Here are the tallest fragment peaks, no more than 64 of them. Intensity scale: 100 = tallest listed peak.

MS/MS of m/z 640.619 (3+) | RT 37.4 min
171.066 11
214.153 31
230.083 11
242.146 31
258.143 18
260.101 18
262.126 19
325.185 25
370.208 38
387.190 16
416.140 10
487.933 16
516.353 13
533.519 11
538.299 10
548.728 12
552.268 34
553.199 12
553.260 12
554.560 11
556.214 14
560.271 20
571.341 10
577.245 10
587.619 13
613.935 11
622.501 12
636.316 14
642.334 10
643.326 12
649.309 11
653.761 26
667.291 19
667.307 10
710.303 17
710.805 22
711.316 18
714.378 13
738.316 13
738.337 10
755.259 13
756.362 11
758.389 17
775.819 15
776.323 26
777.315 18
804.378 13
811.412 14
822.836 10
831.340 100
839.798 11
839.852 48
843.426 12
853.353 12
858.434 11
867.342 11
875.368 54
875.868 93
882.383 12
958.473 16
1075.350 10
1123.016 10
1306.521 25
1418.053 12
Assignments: 552.268 is y4, 667.291 is y5, 738.337 is y6, 853.353 is y7, 1306.521 is y11, 653.761 is y11(2+), 710.303 is y12(2+), 775.819 is y13(2+), 839.852 is y14(2+), 875.368 is y15(2+), 242.146 is b2, 370.208 is b3, 822.836 is b14(2+), 258.143 is y2-H2O, 387.190 is y3-H2O, 831.340 is y14-NH3(2+), 214.153 is a2, 416.140 is internal-NDAD, 710.805 is y12(2+) isotope, 776.323 is y13(2+) isotope, 875.868 is y15(2+) isotope
Match: [+57.0215]-LAQMISDHNDADFEEK, probability 85%; or something unlisted, probability 15%
Mods: carbamidomethylation on the N-terminus | Chemical formula: C80H122N22O31S | Calculated monoisotopic mass: 1918.8367 Da | Matched intensity: 54% | Bond coverage: 10 of 15 | Protein match: Ubiquitin-associated protein 2-like (UBAP2L, Q14157) | Position in protein: 38-53 | Organism: Homo sapiens | Measured neutral mass: 1918.835 Da | Residues whose order the peaks leave open: S6-N9, F13-E14, E15-K16

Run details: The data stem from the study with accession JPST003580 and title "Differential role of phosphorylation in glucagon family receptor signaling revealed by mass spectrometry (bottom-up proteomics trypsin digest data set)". The biological source of the sample is Homo sapiens. Experimental condition: strain: FreeStyle 293-F; material: cells; treatment: biotinylated GCGR agonist; dose: 1 µM; time: 10 min. Cleavage enzyme: trypsin.